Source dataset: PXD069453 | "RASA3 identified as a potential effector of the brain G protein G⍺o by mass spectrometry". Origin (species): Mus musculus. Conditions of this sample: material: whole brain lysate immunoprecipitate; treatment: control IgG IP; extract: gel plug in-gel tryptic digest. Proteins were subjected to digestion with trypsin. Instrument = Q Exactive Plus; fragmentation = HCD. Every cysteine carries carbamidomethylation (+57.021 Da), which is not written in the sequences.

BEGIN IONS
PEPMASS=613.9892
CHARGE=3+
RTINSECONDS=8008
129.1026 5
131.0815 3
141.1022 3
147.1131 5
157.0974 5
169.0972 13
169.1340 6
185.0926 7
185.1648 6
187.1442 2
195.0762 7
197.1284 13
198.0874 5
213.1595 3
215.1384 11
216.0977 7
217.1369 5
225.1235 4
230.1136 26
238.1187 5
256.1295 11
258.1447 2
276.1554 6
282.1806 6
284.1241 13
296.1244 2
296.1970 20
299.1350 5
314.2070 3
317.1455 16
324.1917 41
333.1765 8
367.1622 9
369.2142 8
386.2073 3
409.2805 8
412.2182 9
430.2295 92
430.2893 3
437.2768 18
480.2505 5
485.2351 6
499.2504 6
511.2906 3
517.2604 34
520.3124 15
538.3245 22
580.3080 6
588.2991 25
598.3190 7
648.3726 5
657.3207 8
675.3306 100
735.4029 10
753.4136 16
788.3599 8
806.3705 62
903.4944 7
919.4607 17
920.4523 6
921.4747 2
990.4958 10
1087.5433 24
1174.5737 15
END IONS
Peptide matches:
- [-17.0265]-QIVLTQSPAIMSASPGEK - uncertain, 50%
- [-17.0265]-QIVLTQSPALMSASPGEK - uncertain, 50%
Measured neutral mass: 1838.946 Da
Explained peaks for the first candidate:
y1-H2O: 129.1026
int PA-CO: 141.1022
y1: 147.1131
int SP-CO: 157.0974
int PA: 169.0972
int SP: 185.0926
int IV-CO: 185.1648
int LT-CO: 187.1442
a2: 197.1284
int QS-H2O: 198.0874
int IV: 213.1595
int LT: 215.1384
int QS: 216.0977
b2: 225.1235
int TQ: 230.1136
int SPA-H2O: 238.1187
int SPA: 256.1295
y2-H2O: 258.1447
y2: 276.1554
int PAI: 282.1806
int PGE: 284.1241
a3: 296.1970
int TQS-H2O: 299.1350
int VLT: 314.2070
int TQS: 317.1455
b3: 324.1917
y3: 333.1765
int SPAI: 369.2142
a4: 409.2805
y4-H2O: 412.2182
y4: 430.2295
b4: 437.2768
y5-H2O: 499.2504
y5: 517.2604
b5-H2O: 520.3124
b5: 538.3245
y6: 588.2991
b6-H2O: 648.3726
y7-H2O: 657.3207
y7: 675.3306
b7-H2O: 735.4029
b7: 753.4136
y8-H2O: 788.3599
y8: 806.3705
b9-H2O: 903.4944
y9: 919.4607
y10: 990.4958
y11: 1087.5433
y12: 1174.5737